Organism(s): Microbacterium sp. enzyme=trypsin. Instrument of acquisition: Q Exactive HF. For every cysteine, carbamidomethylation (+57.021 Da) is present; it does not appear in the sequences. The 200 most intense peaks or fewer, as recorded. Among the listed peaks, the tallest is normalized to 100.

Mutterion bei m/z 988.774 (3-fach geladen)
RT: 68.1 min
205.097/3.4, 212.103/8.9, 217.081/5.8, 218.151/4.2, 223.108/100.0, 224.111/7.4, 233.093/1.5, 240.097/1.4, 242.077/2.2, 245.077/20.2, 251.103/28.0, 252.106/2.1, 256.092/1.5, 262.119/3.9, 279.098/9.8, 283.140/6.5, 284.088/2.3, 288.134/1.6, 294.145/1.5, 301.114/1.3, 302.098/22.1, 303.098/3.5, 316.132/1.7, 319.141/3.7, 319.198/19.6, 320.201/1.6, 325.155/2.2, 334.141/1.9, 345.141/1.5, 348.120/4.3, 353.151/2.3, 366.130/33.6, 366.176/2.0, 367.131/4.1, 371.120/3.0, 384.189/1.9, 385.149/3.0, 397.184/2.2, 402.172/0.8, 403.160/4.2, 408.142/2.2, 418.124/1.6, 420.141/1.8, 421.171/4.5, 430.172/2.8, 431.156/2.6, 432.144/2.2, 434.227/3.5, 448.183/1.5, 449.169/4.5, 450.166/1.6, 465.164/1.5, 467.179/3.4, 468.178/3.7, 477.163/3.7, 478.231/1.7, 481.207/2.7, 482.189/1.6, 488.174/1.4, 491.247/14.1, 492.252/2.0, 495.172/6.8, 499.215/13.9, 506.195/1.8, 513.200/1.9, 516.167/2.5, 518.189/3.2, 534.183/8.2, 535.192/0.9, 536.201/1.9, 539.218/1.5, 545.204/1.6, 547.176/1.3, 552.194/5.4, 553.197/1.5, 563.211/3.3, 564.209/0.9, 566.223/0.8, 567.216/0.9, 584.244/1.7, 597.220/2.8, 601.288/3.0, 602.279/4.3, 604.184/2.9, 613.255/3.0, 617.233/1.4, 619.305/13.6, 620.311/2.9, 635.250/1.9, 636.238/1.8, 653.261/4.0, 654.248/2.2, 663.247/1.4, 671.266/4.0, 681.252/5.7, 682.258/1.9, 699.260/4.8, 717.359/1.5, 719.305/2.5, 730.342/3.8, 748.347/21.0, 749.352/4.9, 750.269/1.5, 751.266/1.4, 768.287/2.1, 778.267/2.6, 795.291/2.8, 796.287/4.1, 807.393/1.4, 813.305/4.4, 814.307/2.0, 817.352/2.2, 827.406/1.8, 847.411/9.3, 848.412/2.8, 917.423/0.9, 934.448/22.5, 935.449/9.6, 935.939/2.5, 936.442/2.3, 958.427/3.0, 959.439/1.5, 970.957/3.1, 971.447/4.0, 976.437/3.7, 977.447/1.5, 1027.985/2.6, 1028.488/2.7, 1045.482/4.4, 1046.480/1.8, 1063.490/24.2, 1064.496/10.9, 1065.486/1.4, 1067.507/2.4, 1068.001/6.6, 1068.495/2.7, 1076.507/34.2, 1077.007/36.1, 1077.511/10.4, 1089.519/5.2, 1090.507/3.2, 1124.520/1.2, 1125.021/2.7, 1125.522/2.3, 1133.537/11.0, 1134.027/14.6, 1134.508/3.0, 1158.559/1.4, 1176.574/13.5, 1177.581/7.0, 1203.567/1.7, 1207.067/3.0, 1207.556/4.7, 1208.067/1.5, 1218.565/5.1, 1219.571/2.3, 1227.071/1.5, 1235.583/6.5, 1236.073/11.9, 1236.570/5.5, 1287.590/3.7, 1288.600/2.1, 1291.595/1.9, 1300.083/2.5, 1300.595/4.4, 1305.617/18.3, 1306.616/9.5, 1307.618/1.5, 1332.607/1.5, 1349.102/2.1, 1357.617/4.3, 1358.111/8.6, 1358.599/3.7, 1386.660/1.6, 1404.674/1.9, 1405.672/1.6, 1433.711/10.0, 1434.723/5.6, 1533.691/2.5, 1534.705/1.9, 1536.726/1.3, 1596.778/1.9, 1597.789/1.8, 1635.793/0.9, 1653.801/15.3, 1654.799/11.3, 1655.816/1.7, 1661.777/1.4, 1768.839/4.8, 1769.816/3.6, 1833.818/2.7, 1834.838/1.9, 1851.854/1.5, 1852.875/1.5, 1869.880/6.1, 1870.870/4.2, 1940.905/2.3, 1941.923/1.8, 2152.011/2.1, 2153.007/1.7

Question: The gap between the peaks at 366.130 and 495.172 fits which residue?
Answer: The observed gap, 129.042, agrees with the residue mass of glutamate (E), 129.043.

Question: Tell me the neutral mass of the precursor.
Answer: 2963.300 Da [(m/z − 1.00728) × 3].

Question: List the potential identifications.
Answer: {"SYDEGFNPNATDGYKEIESVEQGDTAK": "99%"}

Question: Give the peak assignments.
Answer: 223.108 a(2) | 1077.007 y(20)++ 13C | 1076.507 y(20)++ | 366.130 b(3) | 251.103 b(2) | 1063.490 y(10) | 934.448 y(9) | 302.098 int. DEG | 748.347 y(7) | 245.077 int. DE | 319.198 y(3) | 1305.617 y(12) | 1653.801 y(15) | 491.247 y(5) | 499.215 int. PNATD | 619.305 y(6) | 1176.574 y(11) | 1654.799 y(15) 13C | 1133.537 y(21)++ | 1064.496 y(10) 13C | 1077.511 y(20)++ 13C2 | 1433.711 y(13) | 279.098 int. YD | 935.449 y(9) 13C | 1306.616 y(12) 13C | 847.411 y(8) | 212.103 int. NP | 1358.111 y(25)++ 13C | 534.183 b(5)-H2O | 224.111 a(2) 13C | 1177.581 y(11) 13C | 495.172 b(4) | 1068.001 y(20)-NH3++ | 1235.583 y(23)++ | 283.140 int. PNA | 1869.880 y(17) | 217.081 int. TD | 681.252 b(6)-H2O | 1434.723 y(13) 13C | 552.194 b(5) | 749.352 y(7) 13C | 1768.839 y(16) | 699.260 b(6) | 449.169 int. DEGF | 1045.482 y(10)-H2O | 1300.595 y(24)++ 13C | 813.305 b(7) | 348.120 b(3)-H2O | 1357.617 y(25)++ | 602.279 y(6)-NH3 | 1870.870 y(17) 13C | 218.151 y(2) | 367.131 b(3) 13C | 796.287 b(7)-NH3 | 671.266 a(6) | 262.119 int. FN | 730.342 y(7)-H2O | 319.141 int. GFN | 477.163 b(4)-H2O | 434.227 y(4) | 303.098 int. DEG 13C | 205.097 int. GF | 467.179 a(4) | 970.957 y(18)++ | 601.288 y(6)-H2O | 1207.067 y(22)++ | 620.311 y(6) 13C | 795.291 b(7)-H2O | 848.412 y(8) 13C | 1028.488 y(19)++ 13C | 1068.495 y(20)-NH3++ 13C | 1125.021 y(21)-NH3++ | 1027.985 y(19)++ | 1300.083 y(24)++ | 1067.507 y(20)-H2O++ | 1940.905 y(18) | 284.088 int. DEG-H2O | 1125.522 y(21)-NH3++ 13C | 397.184 int. NPNA | 408.142 int. YDE | 252.106 b(2) 13C | 1349.102 y(25)-NH3++ | 2152.011 y(20) | 814.307 b(7) 13C | 492.252 y(5) 13C | 384.189 int. PNAT | 682.258 b(6)-H2O 13C | 334.141 int. EGF | 1596.778 y(14) | 1291.595 y(24)-NH3++ | 1046.480 y(10)-H2O 13C | 1597.789 y(14) 13C | 1941.923 y(18) 13C | 827.406 y(15)++ | 1655.816 y(15) 13C2 | 2153.007 y(20) 13C | 478.231 int. GYKE | 316.132 int. EGF-H2O | 320.201 y(3) 13C | 1851.854 y(17)-H2O | 345.141 int. ATDG | 233.093 b(2)-H2O | 448.183 int. EGFN | 1307.618 y(12) 13C2 | 717.359 y(13)++ | 465.164 int. YDEG | 1227.071 y(23)-NH3++ | 553.197 b(5) 13C | 1158.559 y(11)-H2O | 301.114 int. QGD | 1124.520 y(21)-H2O++ | 1635.793 y(15)-H2O | 917.423 y(9)-NH3

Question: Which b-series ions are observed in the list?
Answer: b2, b3, b4, b5, b6 and b7.

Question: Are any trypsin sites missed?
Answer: 1 left uncut: after K15.

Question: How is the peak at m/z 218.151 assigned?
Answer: You are looking at y(2) at m/z 218.151, which corresponds to the last 2 residues (AK), charge 1+.

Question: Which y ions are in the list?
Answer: y2, y3, y4, y5, y6, y7, y8, y9, y10, y11, y12, y13, y14, y15, y16, y17, y18, y19, y20, y21, y22, y23, y24 and y25.